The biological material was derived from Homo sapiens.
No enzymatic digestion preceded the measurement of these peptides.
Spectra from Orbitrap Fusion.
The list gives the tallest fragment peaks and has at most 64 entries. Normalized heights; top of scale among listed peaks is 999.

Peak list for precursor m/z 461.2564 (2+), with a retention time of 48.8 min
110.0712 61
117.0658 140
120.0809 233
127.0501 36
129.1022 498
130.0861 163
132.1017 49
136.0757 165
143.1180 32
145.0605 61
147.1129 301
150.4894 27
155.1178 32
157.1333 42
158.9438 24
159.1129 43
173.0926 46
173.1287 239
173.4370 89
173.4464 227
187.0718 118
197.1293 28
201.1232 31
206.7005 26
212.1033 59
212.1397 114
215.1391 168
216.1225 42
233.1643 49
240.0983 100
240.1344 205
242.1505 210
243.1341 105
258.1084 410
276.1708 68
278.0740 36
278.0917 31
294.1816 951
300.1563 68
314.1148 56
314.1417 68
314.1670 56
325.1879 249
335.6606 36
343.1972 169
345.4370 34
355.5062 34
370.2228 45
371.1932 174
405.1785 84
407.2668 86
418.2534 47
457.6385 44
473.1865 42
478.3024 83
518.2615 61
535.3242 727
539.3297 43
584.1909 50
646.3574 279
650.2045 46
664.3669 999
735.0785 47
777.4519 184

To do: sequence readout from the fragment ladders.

With m/z 461.2564 and charge 2+, the precursor has a neutral mass of 920.498 Da.

From a start of water plus a proton (19.018), the y ions read from the C-terminal end:
y1 147.1129: +128.0951 = K
y2 294.1816: +147.0687 = F
y3 407.2668: +113.0852 = L/I
y4 478.3024: +71.0356 = A
y5 535.3242: +57.0218 = G
y6 664.3669: +129.0427 = E
Remaining mass between the last y ion and MH+: 257.14 = a mass that would fit E + K, or R + T

Partial sequence: [257.14 Da]EGALFK. L = Leu or Ile.

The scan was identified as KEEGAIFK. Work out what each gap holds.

257.14: KE, 257.138 by calculation
Peptide mass: 920.497 Da (calculated).

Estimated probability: 98%
Assigned peaks: 120.0809 [immonium F], 129.1022 [y1-H2O], 130.0861 [y1-NH3], 147.1129 [y1], 187.0718 [internal-EG], 240.0983 [internal-EGA-H2O], 240.1344 [b2-H2O], 242.1505 [internal-GAI], 258.1084 [internal-EGA], 276.1708 [y2-H2O], 294.1816 [y2], 371.1932 [internal-EGAI], 407.2668 [y3], 478.3024 [y4], 535.3242 [y5], 646.3574 [y6-H2O], 664.3669 [y6]